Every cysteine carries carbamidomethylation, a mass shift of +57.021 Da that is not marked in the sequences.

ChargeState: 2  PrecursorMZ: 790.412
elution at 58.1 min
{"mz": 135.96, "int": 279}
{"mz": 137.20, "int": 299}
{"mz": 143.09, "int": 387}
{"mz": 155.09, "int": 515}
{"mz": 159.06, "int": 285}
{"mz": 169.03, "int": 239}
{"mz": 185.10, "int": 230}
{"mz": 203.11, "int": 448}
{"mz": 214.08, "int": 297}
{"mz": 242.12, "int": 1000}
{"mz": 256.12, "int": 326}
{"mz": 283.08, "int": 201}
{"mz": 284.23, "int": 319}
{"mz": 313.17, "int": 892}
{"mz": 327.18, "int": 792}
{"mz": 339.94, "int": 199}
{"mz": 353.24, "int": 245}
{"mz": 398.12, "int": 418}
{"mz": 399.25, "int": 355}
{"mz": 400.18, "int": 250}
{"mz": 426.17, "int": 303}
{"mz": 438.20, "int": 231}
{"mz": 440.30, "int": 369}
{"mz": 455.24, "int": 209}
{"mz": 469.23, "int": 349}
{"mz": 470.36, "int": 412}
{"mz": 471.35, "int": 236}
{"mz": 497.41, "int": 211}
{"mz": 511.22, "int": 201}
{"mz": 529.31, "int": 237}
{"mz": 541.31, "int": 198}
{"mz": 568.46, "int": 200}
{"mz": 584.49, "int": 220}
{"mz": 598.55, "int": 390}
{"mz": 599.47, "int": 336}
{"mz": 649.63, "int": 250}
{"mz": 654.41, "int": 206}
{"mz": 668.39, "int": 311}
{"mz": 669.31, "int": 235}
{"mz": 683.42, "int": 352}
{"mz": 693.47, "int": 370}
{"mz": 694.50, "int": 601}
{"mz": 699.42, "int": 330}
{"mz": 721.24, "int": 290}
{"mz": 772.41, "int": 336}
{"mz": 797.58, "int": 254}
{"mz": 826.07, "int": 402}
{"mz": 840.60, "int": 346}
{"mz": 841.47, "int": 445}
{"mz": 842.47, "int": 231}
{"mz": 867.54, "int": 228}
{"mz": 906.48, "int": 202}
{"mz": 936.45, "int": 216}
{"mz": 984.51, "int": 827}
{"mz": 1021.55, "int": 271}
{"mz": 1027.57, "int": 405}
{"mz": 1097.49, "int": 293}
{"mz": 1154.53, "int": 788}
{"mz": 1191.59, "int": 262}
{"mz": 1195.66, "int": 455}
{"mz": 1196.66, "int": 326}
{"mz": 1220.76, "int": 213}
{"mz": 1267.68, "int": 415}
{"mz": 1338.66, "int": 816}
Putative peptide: IQALGLGEDWNVEK[Label:13C(6)15N(2)]
P(correct): 0.99
Elemental formula: C64[13C]6H110N16[15N]2O23 | Calculated mass: 1578.8133 Da | Protein match: Procollagen-lysine,2-oxoglutarate 5-dioxygenase 1 (PLOD1, Q02809) | Residues: 55-68 | Species: Homo sapiens | Measured neutral mass: 1578.809 Da | Order not shown by the fragments: I1-Q2, G7-D9, N11-V12
Interpreted peaks:
242.12 → b2
313.17 → b3
984.51 → y8
1338.66 → y12
1154.53 → y10
155.09 → y1
1267.68 → y11
683.42 → y5
284.23 → y2
426.17 → b4
214.08 → a2
1097.49 → y9
159.06 → imm(W)
497.41 → y4
455.24 → a5
568.46 → a6

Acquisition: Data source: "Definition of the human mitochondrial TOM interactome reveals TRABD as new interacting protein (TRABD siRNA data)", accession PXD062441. The sample originates from Homo sapiens. The study maps the human mitochondrial TOM complex interactome and identifies TRABD as a new interactor. In this dataset, HEK293 cells were treated with TRABD siRNA or non-targeting siRNA, SILAC labelled, and lysates were mixed to measure the effect of TRABD knockdown on the cellular proteome, in four biological replicates with a label switch. The sample: strain: HEK293 Flp-In T-REx; material: whole cell lysate; medium: SILAC DMEM high glucose with 10% dialyzed FBS; time: 72 h after siRNA transfection; silac mix: TRABD siRNA versus non-targeting siRNA. Digest: trypsin. The mass spectrometer used was Orbitrap Ascend, with HCD as the fragmentation method. Fragments were measured at unit resolution, so match them within 0.5 m/z.